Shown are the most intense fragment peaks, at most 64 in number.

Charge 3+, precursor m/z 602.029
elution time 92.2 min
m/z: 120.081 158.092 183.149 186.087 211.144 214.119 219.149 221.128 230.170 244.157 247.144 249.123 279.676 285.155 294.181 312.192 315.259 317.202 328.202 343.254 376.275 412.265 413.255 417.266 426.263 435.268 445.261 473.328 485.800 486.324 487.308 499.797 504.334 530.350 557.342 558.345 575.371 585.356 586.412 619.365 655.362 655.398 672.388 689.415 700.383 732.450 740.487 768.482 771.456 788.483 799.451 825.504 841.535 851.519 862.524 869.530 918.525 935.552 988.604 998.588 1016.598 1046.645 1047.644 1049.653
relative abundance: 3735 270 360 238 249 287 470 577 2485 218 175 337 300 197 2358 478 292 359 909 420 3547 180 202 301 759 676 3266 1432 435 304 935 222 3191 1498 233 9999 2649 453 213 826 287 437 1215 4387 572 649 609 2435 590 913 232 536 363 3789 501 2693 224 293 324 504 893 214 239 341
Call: [TMT6plex]-SQLPLTFVNAQK[TMT6plex]
Confidence in the match: 0.99
Modifications: a TMT 6/10/11-plex tag on the N-terminus and a TMT 6/10/11-plex tag on K12
Calculated mass: 1803.0660 Da
Matched intensity: 84%
Bonds covered: 11 of 11
Protein's organism: Drosophila melanogaster
Measured neutral mass: 1803.065 Da
Stretches of unproven order: none
Matched peaks:
- b3, 558.345
- y4, 689.415
- b6-H2O, 851.519
- imm(F), 120.081
- y1, 376.275
- b2, 445.261
- y2, 504.334
- b6, 869.530
- y3, 575.371
- whole tag, 230.170
- b5, 768.482
- int PLT-H2O, 294.181
- a3, 530.350
- y4-NH3, 672.388
- y2-NH3, 487.308
- y5, 788.483
- b7, 1016.598
- a5, 740.487
- y5-NH3, 771.456
- int TF-CO, 221.128
- b7-H2O, 998.588
- int PLT, 312.192
- int FV-CO, 219.149
- b4, 655.398
- a6, 841.535
- int LP-CO, 183.149
- b1, 317.202
- int TF, 249.123
- a7, 988.604
- y2-H2O, 486.324
- a2, 417.266
- y3-NH3++, 279.676
- y6, 935.552
- int VN, 214.119
- int NA-CO, 158.092
- int LP, 211.144
- int NA, 186.087
- y6-NH3, 918.525
- y2-NH3++, 244.157
- int VNA, 285.155
- int FV, 247.144

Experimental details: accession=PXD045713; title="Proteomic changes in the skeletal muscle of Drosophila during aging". organism=Drosophila melanogaster. The sample: run type: fraction series; strain: w1118; material: thorax (skeletal muscle), male; mixed conditions: age 1 week and 8 weeks; fraction: 8. The peptides come from proteins digested with trypsin. The instrument was Orbitrap Fusion, and the fragmentation method was HCD.